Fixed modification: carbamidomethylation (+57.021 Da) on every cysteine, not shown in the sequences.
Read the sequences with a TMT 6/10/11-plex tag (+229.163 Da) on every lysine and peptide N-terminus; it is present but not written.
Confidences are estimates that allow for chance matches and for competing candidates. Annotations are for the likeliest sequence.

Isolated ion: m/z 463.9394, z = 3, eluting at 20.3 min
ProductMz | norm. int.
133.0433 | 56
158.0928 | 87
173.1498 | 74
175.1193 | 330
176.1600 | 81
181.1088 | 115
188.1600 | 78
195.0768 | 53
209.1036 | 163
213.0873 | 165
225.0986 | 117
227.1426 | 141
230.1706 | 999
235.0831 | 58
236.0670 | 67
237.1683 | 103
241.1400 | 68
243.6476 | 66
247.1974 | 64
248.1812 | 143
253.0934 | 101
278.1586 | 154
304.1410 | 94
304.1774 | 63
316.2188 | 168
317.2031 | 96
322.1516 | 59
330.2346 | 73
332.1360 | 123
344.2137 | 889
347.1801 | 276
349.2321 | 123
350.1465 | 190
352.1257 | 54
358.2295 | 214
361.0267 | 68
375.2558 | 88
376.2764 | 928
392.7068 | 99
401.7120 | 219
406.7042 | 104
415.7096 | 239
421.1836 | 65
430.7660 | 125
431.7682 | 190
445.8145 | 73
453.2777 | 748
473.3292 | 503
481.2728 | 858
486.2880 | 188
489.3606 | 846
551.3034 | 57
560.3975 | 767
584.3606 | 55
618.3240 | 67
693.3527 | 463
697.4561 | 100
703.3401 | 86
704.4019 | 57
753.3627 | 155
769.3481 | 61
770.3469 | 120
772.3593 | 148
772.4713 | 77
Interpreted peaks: y1 +K at 376.28 | y2 +L at 489.36 | y3 +A at 560.40 | y4 +H at 697.46 | y4++ at 349.23 | b1 +N at 344.21 | b2 +H at 481.27 | b2++ at 241.14 | b4 +PN(deam) at 693.35 | b4++ at 347.18 | b5++ +H at 415.71 | b5-H2O++ at 406.70 | a1 at 316.22 | a2 at 453.28 | int. HA-CO at 181.11 | int. HA at 209.10 | int. PN(deam) at 213.09 | int. N(deam)H-CO at 225.10 | int. N(deam)H at 253.09 | int. HPN(deam) at 350.15 | int. PN(deam)HA at 421.18 | tag ion at 230.17
Peptide matches:
1. NHPN(deam)HALK - very strong
Mods: deamidation on N4
Molecular formula: C56[13C]8H102N16[15N]2O16
Precursor mass error: +2.4 ppm
Species: Mus musculus
Residues whose order the peaks leave open: P3-N4

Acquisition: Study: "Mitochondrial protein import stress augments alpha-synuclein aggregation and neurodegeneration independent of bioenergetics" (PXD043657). Sample source (organism): Mus musculus. Experimental condition: material: spinal cord, Triton X-100 insoluble fraction; extract: 0.5% Triton X-100 insoluble fraction. The enzyme used for digestion was trypsin. Recorded on Orbitrap Fusion Lumos.